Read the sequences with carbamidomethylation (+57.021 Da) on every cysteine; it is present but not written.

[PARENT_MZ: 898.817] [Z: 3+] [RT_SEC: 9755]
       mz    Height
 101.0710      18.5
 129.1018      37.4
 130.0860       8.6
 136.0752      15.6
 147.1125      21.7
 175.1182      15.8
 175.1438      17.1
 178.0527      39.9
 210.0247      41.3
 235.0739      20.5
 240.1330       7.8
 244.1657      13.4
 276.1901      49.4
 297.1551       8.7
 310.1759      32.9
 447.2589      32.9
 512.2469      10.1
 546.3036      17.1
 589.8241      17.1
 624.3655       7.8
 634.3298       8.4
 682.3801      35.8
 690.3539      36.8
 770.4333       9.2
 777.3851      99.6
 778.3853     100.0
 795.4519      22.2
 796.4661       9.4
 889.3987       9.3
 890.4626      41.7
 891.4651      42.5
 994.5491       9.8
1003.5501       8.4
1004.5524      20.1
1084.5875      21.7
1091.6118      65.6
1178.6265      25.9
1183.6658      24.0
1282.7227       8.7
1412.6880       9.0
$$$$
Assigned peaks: 147.1125 y1 +K; 310.1759 y2 +Y; 682.3801 y6; 795.4519 y7 +L; 994.5491 y9 +AQ; 1091.6118 y10 +P; 546.3036 y10 2+; 1178.6265 y11 +S; 589.8241 y11 2+; 1412.6880 y13 +SM(ox); 770.4333 b7; 1084.5875 b11; 1183.6658 b12 +V; 1282.7227 b13 +V; 129.1018 y1-H2O; 130.0860 y1-NH3; 240.1330 b2-H2O; 624.3655 b6-H2O; 297.1551 PAQ internal; 101.0710 imm. Q; 136.0752 imm. Y
What it could be:
  EKISALQSAGVVVSM(ox)SPAQLGTTIYK: 90%
Mods: oxidation on M15
Elemental formula: C118H200N30O39S
Calculated monoisotopic mass: 2693.4310 Da
Cleavages seen: 11 of 25
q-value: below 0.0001
Neutral mass: 2693.429 Da
Residues whose order the peaks leave open: E1-Q7, S8-V11, S14-M15, A18-Q19, G21-I24

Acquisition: Species in the dataset: Homo sapiens and Mus musculus. Recorded for this sample: material: heart; time: adult (90 days); extract: mitochondria-enriched protein extract. Digestion was done with trypsin. Measured on Q Exactive.